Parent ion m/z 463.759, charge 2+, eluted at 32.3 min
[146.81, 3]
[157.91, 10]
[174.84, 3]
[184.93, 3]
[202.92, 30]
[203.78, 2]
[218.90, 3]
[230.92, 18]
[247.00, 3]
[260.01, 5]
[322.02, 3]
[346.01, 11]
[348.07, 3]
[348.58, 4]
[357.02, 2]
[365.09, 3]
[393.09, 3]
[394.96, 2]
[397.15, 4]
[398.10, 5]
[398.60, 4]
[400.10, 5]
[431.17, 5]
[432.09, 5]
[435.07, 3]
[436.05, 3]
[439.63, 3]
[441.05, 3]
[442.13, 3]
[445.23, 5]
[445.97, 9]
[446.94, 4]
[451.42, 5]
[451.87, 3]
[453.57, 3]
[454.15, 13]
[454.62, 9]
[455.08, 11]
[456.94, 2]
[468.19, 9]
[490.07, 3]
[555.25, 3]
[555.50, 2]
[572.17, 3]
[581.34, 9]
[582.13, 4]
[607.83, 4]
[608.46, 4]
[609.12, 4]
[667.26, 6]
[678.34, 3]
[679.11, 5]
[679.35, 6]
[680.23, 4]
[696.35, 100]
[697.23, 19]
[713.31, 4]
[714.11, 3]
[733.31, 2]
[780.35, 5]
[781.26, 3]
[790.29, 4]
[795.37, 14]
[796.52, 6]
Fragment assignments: 260.01: y2 +IK | 397.15: y3 +H | 468.19: y4 +A | 581.34: y5 +I | 696.35: y6 +D | 795.37: y7 +V | 230.92: b2 +MV | 346.01: b3 +D | 667.26: b6 +IAH | 780.35: b7 +I | 678.34: y6-H2O | 441.05: b4-H2O | 202.92: a2 | 431.17: a4 | 454.62: parent-H2O 2+ | 697.23: y6 iso1 | 781.26: b7 iso1 | 796.52: y7 iso1
Sequence: MVDIAHIK (high)
PTMs: none
Monoisotopic mass: 925.5055 Da
Bond coverage: 7 of 7
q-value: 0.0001
Observed mass: 925.503 Da
Order taken from the database: none

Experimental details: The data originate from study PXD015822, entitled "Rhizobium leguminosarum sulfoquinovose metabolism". Sample organism: Rhizobium cf. leguminosarum. The sample: material: whole cell lysate; treatment: sulfoquinovose. Proteins were proteolysed with trypsin. Fragmentation was carried out by CID, with LTQ Orbitrap Elite as the instrument. Fragments were measured at unit resolution, so match them within 0.5 m/z.